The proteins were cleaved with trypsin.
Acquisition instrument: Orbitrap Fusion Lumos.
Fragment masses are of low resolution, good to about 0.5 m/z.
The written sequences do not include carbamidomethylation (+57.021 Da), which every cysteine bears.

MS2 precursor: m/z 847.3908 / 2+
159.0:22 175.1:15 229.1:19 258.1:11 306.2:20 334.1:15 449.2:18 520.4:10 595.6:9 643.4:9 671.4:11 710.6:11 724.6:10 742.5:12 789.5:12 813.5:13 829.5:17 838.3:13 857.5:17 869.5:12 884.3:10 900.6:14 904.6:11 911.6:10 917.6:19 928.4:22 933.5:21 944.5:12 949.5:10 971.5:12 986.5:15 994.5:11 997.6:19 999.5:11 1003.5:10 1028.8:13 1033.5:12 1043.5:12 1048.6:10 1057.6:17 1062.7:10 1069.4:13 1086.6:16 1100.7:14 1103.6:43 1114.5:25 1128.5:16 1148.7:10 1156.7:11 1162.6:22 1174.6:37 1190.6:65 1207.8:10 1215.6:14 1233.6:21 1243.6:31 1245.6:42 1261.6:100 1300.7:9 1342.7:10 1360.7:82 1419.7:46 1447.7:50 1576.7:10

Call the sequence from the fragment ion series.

In neutral form, the 2+ precursor at m/z 847.3908 has a mass of 1692.767 Da.

Reading from the C-terminal end, the y series starts at water plus a proton (19.018):
y? 917.6: +898.6 = unidentified residues
y? 1103.6: +186.0 = W
y? 1174.6: +71.0 = A
y? 1245.6: +71.0 = A
y? 1360.7: +115.1 = D
Gap between the last y ion and the whole peptide (MH+): 333.1 = perhaps F + W, or M(+15.99) + W (order unknown)

The b series goes from the N-terminus, and its starting value is a proton (1.007):
b2 334.1: +333.1 = perhaps F + W, or M(+15.99) + W (order unknown)
b3 449.2: +115.1 = D
b4 520.4: +71.2 = A
b? 933.5: +413.1 = unidentified residues
b? 1190.6: +257.1 = perhaps A + W, or C(+57.02) + P, or E + K/Q, or R + T (order unknown)
b? 1261.6: +71.0 = A
b? 1447.7: +186.1 = W
b? 1576.7: +129.0 = E
Difference between MH+ less water and the last b ion: 99.1 = V

Joining the ladders at b 933.5 and y 917.6: 156.3 = R

Reading, N- to C-terminus: (333.1 Da)DAAWR(257.1 Da)AWEV (unresolved stretches are given as masses).

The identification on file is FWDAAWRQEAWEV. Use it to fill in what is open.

- FW: calculated 333.148, observed 333.1
- QE: calculated 257.101, observed 257.1
The peptide's calculated mass is 1692.768 Da.

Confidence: 99%
Matched peaks: 159.0 is imm(W); 229.1 is y2-H2O; 306.2 is a2; 334.1 is b2; 449.2 is b3; 520.4 is b4; 724.6 is b11++; 838.3 is precursor-H2O++; 917.6 is y7; 933.5 is b7; 1033.5 is a8; 1043.5 is b8-H2O; 1086.6 is y8-NH3; 1103.6 is y8; 1162.6 is a9; 1174.6 is y9; 1190.6 is b9; 1233.6 is a10; 1243.6 is b10-H2O; 1245.6 is y10; 1261.6 is b10; 1342.7 is y11-H2O; 1360.7 is y11; 1419.7 is a11; 1447.7 is b11; 1576.7 is b12